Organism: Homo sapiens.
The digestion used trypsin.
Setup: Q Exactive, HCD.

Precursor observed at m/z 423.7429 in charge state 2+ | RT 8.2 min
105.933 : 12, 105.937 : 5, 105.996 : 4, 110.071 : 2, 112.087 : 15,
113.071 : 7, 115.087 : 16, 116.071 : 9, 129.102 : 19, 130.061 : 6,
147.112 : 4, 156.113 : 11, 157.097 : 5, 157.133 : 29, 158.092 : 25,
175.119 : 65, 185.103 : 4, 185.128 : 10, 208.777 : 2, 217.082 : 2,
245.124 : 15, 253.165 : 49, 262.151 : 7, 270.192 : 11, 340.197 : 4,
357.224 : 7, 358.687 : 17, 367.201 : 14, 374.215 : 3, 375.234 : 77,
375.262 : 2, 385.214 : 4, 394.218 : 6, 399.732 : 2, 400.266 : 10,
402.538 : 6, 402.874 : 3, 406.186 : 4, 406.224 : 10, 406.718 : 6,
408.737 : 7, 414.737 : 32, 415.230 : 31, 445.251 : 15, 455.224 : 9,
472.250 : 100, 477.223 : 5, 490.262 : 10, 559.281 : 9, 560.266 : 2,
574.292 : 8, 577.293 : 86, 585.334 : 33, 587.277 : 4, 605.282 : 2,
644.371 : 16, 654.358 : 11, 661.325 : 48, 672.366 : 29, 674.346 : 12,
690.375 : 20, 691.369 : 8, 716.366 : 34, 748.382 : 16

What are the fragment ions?
175.119: y(1) +R | 262.151: y(2) +S | 375.234: y(3) +L | 490.262: y(4) +D | 577.293: y(5) +S | 367.201: y(6)++ +R | 270.192: b(2) +LR | 357.224: b(3) +S | 472.250: b(4) +D | 585.334: b(5) +L | 672.366: b(6) +S | 158.092: y(1)-NH3 | 245.124: y(2)-NH3 | 559.281: y(5)-H2O | 560.266: y(5)-NH3 | 716.366: y(6)-NH3 | 358.687: y(6)-NH3++ | 253.165: b(2)-NH3 | 340.197: b(3)-NH3 | 455.224: b(4)-NH3 | 654.358: b(6)-H2O | 644.371: a(6) | 414.737: p-H2O++ | 415.230: p-NH3++ | 112.087: immonium R-NH3

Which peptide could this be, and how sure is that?
LRSDLSR (90%)

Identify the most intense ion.
The ion b(4) accounts for m/z 472.250: the first 4 residues (LRSD), charge 1+.

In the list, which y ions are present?
y1, y2, y3, y4, y5 and y6.

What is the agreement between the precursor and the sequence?
Computed m/z 423.7432, giving -0.8 ppm error.